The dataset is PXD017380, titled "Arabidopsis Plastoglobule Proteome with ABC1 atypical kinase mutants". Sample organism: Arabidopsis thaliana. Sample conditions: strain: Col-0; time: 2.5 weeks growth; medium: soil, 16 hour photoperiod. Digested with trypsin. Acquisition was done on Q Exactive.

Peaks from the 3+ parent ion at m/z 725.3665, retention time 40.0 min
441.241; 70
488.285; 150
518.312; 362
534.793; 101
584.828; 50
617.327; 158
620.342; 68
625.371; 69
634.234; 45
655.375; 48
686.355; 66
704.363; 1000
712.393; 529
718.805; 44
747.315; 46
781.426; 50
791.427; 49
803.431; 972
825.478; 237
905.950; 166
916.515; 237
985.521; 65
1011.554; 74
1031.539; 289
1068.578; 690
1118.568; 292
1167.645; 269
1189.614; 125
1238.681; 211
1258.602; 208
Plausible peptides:
- GQAAIALSSGEASDIVSEELAR (prob. 90%)
Modifications: none; Monoisotopic mass: 2173.0863 Da; Explained intensity: 63%; Backbone bonds with an ion: 11 of 21; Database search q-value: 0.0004; Precursor neutral mass: 2173.078 Da; Stretches of unproven order: G1-I5, A6-L7, S9-E11, E19-R22
Ions assigned:
b5 441.241
y4 488.285
y5 617.327
b7 625.371
y6-18 686.355
y6 704.363
b8 712.393
b9-18 781.426
y7 803.431
y8 916.515
y9 1031.539
y10 1118.568
y11 1189.614
b14 1258.602